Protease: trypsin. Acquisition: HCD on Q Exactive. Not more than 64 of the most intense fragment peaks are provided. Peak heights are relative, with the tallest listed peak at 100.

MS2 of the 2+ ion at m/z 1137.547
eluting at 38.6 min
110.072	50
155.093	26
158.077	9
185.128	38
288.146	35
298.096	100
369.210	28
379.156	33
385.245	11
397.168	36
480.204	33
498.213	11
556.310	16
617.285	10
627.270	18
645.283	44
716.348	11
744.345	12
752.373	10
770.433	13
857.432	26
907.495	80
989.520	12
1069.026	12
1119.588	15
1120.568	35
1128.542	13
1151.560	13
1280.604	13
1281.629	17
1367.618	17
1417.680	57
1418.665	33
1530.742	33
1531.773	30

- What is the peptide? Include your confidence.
  - HC(cam)VTFVLHEEDHTLGNSLR(+10), confident, 99%

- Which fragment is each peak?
  298.096	b(2)
907.495	y(8)
1417.680	y(12)
110.072	immonium H
645.283	b(5)
185.128	y(1)
397.168	b(3)
480.204	b(4)-H2O
379.156	b(3)-H2O
1530.742	y(13)
857.432	b(7)
627.270	b(5)-H2O
1367.618	b(11)
556.310	y(5)
1151.560	y(10)
1128.542	precursor-H2O^2+
770.433	y(7)
1280.604	y(11)
1069.026	y(18)^2+
744.345	b(6)
498.213	b(4)
385.245	y(3)
617.285	a(5)

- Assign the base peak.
  You are looking at b(2) at m/z 298.096, which corresponds to the first 2 residues (HC), charge 1+.